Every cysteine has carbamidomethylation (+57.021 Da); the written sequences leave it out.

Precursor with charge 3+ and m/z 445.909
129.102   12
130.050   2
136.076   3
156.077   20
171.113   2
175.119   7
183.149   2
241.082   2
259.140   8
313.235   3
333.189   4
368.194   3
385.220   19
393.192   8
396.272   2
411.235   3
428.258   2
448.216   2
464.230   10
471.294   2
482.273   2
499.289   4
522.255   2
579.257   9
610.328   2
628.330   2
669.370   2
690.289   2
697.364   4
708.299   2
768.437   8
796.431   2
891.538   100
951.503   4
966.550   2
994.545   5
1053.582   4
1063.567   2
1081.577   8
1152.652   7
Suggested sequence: RLDPIRNESVH
Confidence: 99%
Formula: C56H94N20O18
Share of listed intensity explained: 26%
Cleavages seen: 5 of 10
Protein: WD_REPEATS_REGION domain-containing protein (npp-23, Q17872)
Residues: 323-333
Cleavage: one end was not made by the enzyme
Ions assigned: 156.077 y1; 368.194 b3-NH3; 385.220 b3; 482.273 b4; 610.328 internal-PIRNE; 697.364 internal-PIRNES; 951.503 y8; 966.550 a8; 994.545 b8; 1053.582 a9; 1063.567 b9-H2O; 1081.577 b9

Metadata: Sample source (organism): Caenorhabditis elegans. The sample: strain: syp-4::ha(ie29); gfp::cosa-1(meIs8); genotype: HA-tagged SYP-4, GFP-tagged COSA-1; material: meiotic nuclei from germline; time: young adult (48 hours after L1); medium: peptone-enriched nematode growth medium with E. coli OP50; treatment: bait: anti-HA antibody (SYP-4::HA); extract: anti-HA immunoprecipitation, in-gel digestion. Proteins were digested with chymotrypsin.